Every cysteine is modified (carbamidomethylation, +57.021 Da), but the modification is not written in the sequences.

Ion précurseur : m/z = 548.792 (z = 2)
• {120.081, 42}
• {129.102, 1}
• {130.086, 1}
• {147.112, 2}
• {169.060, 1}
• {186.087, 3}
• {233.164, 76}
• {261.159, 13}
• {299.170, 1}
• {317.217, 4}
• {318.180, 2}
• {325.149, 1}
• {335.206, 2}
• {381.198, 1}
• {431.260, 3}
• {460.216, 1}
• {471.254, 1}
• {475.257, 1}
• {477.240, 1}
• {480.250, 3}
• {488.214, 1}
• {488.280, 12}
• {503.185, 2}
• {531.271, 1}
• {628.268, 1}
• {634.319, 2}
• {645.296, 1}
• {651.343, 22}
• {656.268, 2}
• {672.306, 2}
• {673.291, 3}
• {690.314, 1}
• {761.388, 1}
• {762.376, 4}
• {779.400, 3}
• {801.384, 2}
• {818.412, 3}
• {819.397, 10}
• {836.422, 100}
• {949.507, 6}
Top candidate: FIGQYGNGLK
Certainty: confident, 99%
Other possibilities: none in contention
Backbone bonds with an ion: 8 of 9; Protein match: MORC family CW-type zinc finger protein 1 (MORC1, Q86VD1); Location: 95-104; Organism: Homo sapiens; Observed mass: 1095.569 Da; Order taken from the database: G8-L9
Peak identities: y1 +K (147.112), y3 +GL (317.217), y4 +N (431.260), y5 +G (488.280), y6 +Y (651.343), y7 +Q (779.400), y8 +G (836.422), y9 +I (949.507), y9 2+ (475.257), b2 +FI (261.159), b3 +G (318.180), y1-H2O (129.102), y1-NH3 (130.086), y5-NH3 (471.254), y6-NH3 (634.319), y7-NH3 (762.376), y8-NH3 (819.397), a2 (233.164), int. GQ (186.087), int. IGQ (299.170), Imm-F (120.081)

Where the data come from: The sample originates from Homo sapiens. The proteins were cleaved with trypsin. Fragmentation technique: HCD.